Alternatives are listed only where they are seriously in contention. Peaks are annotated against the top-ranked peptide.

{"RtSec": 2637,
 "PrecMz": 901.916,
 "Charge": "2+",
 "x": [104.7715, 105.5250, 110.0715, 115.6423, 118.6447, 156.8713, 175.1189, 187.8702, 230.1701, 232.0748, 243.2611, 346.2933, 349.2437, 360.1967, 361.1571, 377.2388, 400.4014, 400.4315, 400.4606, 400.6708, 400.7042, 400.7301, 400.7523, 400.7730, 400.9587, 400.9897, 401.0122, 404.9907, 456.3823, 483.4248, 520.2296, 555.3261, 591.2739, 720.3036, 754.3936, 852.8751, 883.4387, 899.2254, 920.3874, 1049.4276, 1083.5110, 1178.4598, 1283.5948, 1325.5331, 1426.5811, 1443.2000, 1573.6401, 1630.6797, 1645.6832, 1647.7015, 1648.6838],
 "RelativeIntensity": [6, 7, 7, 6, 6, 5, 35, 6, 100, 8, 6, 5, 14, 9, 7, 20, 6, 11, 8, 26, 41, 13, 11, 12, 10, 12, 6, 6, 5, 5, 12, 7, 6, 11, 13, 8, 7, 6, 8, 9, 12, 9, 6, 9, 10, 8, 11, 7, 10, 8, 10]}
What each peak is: 175.1189 (y1) | 230.1701 (intact tag) | 349.2437 (a1) | 360.1967 (y3) | 377.2388 (b1) | 520.2296 (y4) | 720.3036 (y6) | 754.3936 (b4) | 883.4387 (b5) | 920.3874 (y8) | 1049.4276 (y9) | 1083.5110 (b7) | 1178.4598 (y10) | 1283.5948 (b9) | 1325.5331 (y11) | 1426.5811 (y12)
Putative IDs:
- (tmt)-FTFEEAEAEC(cam)ANR: 99%
Modifications: a TMT 6/10/11-plex tag on the N-terminus and carbamidomethylation on C10 | Chemical formula: C74[13C]4H116N19[15N]O27S | Calculated monoisotopic mass: 1801.8144 Da | Intensity explained: 47% | From protein: Versican core protein (Fragments) (Vcan, Q9ERB4) | Precursor neutral mass: 1801.817 Da | Order taken from the database: A6-E7, A8-E9, A11-N12

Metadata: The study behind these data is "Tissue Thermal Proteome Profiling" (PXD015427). Sample: Rattus norvegicus. Digestion enzyme: trypsin. Measured on Q Exactive (HCD).